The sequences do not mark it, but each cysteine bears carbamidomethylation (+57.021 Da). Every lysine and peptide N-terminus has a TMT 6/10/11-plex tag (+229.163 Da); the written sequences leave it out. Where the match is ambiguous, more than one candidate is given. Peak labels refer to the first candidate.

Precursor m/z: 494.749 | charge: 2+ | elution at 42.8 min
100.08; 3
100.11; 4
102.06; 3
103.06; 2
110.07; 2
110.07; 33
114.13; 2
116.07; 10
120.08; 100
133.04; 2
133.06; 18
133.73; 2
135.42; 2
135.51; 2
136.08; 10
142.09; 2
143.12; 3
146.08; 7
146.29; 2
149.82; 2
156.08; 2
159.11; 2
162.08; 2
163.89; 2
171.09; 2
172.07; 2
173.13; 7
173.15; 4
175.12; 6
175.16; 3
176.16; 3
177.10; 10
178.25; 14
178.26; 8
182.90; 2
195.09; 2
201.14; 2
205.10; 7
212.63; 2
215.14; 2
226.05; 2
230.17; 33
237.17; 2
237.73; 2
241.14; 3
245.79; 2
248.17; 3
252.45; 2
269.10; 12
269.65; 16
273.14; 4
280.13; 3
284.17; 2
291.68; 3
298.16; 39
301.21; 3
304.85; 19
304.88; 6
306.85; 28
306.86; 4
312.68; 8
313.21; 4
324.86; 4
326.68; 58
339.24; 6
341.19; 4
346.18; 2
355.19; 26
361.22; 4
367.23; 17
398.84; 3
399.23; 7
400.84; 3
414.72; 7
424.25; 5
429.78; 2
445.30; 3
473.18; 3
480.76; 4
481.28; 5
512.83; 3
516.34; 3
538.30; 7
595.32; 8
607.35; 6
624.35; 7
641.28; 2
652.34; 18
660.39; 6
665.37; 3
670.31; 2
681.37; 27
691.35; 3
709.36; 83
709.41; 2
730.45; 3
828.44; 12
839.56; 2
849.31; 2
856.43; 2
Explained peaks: 133.06: y2 +GG, 280.13: y3 +F, 367.23: b1 +H, 424.25: b2 +G, 481.28: b3 +G, 538.30: b4 +G, 595.32: b5 +G, 298.16: b5++, 652.34: b6 +G, 326.68: b6++, 709.36: b7 +G, 355.19: b7++, 856.43: b8 +F, 691.35: b7-H2O, 346.18: b7-H2O++, 339.24: a1, 624.35: a6, 681.37: a7, 828.44: a8, 172.07: int(GGG), 177.10: int(GF-CO), 205.10: int(GF), 110.07: imm(H), 120.08: imm(F), 230.17: cleaved tag
Peptide matches: {"HGGGGGGFGG": "very high"}
Modified residues: only the fixed ones
Bonds covered: 8 of 9
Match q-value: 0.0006
Source protein: Keratin, type II cytoskeletal 2 epidermal (KRT2, P35908)
Position in protein: 46-55
Observed mass: 987.483 Da
Specificity: one end was not made by the enzyme
Residues whose order the peaks leave open: none

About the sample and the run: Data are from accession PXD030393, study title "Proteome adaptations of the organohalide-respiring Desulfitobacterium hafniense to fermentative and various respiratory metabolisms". Sample origin: Desulfitobacterium hafniense DCB-2. Recorded for this sample: strain: DCB-2; material: cells; extract: OFF-Gel peptide fraction; fraction: 09. Proteins were subjected to digestion with trypsin. Measured on Orbitrap Fusion Lumos (HCD).